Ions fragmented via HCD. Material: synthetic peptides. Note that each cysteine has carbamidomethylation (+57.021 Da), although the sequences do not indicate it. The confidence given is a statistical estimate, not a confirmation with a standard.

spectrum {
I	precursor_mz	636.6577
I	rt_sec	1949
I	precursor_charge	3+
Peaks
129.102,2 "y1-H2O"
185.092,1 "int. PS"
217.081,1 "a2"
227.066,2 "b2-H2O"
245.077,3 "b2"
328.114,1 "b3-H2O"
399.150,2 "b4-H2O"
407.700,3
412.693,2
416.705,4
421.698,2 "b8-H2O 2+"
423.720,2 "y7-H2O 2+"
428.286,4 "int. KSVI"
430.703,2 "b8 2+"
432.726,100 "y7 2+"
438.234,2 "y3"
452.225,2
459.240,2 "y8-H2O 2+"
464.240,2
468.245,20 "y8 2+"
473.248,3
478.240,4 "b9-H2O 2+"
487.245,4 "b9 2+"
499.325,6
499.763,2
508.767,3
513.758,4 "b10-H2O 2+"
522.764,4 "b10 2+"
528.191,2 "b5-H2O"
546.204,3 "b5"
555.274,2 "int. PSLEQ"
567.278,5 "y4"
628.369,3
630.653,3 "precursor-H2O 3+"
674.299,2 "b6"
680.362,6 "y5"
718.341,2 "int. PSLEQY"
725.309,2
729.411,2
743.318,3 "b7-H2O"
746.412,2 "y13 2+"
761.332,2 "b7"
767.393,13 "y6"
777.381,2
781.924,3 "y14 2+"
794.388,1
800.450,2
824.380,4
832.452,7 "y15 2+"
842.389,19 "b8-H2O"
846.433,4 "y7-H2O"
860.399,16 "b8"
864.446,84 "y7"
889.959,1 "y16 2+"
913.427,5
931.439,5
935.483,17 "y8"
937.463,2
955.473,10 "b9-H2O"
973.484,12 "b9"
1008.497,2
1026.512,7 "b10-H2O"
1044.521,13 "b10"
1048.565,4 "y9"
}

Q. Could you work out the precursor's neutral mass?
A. Result 1906.951 Da; calc: (m/z − 1.00728) × 3.

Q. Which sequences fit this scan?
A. EDTAEKSVIAPSLEQYK, probability 99%

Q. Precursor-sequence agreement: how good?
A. By calculation the m/z is 636.6581, which means an error of -0.6 ppm.

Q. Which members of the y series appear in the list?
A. y3, y4, y5, y6, y7, y8, y9, y13, y14, y15 and y16.

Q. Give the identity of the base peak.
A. At m/z 432.726: y7 2+, corresponding to the last 7 residues (PSLEQYK), charge 2+.